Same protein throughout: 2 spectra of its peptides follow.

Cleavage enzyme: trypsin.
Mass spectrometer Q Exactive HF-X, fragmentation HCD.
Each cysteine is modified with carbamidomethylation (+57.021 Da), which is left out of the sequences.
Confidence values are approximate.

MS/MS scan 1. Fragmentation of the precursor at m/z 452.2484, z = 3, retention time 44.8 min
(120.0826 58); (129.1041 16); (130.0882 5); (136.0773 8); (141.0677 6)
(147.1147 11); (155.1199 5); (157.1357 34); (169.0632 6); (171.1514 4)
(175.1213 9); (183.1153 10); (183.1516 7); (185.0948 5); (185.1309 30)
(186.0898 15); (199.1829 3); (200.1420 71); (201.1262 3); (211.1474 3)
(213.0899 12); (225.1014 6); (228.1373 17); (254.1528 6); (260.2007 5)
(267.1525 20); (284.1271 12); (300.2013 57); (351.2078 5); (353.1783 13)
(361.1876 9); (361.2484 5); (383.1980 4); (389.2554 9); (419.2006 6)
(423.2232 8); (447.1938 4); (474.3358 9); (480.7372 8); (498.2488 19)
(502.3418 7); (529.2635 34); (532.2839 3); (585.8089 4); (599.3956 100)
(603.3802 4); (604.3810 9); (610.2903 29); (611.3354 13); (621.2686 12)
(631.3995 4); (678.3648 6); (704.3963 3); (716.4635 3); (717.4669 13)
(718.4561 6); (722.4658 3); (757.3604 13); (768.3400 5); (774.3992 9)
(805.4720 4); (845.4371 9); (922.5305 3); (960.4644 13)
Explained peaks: y9 2+ (529.2635), a2 (157.1357), b2 (185.1309), y4 (498.2488), y5 (611.3354), y9 3+ (353.1783), y8 (960.4644), internal PDA (284.1271), y3 (361.1876), y7 (845.4371), y1 (175.1213), y6 (774.3992), y8 2+ (480.7372), Y immonium (136.0773), y7 2+ (423.2232), internal PDAY (447.1938), y10 2+ (585.8089)
Call: ALLPDAYLHGER (0.99)

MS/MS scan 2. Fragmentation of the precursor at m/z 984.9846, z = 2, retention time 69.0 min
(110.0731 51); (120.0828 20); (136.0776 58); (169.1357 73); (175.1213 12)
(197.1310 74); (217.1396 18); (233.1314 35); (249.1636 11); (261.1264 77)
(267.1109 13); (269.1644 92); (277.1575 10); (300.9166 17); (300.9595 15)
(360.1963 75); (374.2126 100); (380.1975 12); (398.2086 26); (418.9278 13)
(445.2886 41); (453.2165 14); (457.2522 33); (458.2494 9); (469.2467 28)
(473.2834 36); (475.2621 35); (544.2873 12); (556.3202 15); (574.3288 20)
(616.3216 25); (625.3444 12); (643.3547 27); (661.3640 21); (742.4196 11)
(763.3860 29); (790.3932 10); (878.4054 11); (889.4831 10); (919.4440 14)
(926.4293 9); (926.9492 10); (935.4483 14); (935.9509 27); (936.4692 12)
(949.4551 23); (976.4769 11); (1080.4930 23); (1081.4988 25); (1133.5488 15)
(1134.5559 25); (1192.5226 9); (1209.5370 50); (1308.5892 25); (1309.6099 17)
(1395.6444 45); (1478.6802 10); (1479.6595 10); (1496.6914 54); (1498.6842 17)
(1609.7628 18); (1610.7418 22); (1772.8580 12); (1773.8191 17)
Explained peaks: internal PYL (374.2126), y2 (269.1644), internal PY (261.1264), b3 (360.1963), b2 (197.1310), a2 (169.1357), Y immonium (136.0776), y13 (1496.6914), H immonium (110.0731), y10 (1209.5370), y12 (1395.6444), a4 (445.2886), b4 (473.2834), internal PYLT (475.2621), internal PY-CO (233.1314), y6 (763.3860), y4 (469.2467), b6-H2O (643.3547), y16 2+ isotope (935.9509), y3 (398.2086), y9 isotope (1081.4988), y5 (616.3216), y8 (949.4551), y9 (1080.4930), b6 (661.3640), F immonium (120.0828), b5 (574.3288), y14 (1609.7628), b5-H2O (556.3202), y16 2+ (935.4483), b16 2+ (919.4440), internal EH (267.1109), y3-H2O (380.1975), y15 (1772.8580), y7 (878.4054), internal YL-CO (249.1636), p-NH3 2+ (976.4769), b7-H2O (742.4196), b8 (889.4831), internal YL (277.1575), y13-H2O (1478.6802)
Call: VPYLTSVEMADFFAEHI (0.99)

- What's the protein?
  Prolyl oligopeptidase family serine peptidase (RAK27_17360, A0AAW9K6V8, Carnobacterium maltaromaticum).

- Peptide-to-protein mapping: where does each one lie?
  ALLPDAYLHGER (57-68), VPYLTSVEMADFFAEHI (234-250).

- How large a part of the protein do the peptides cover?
  29/250 residues (12%).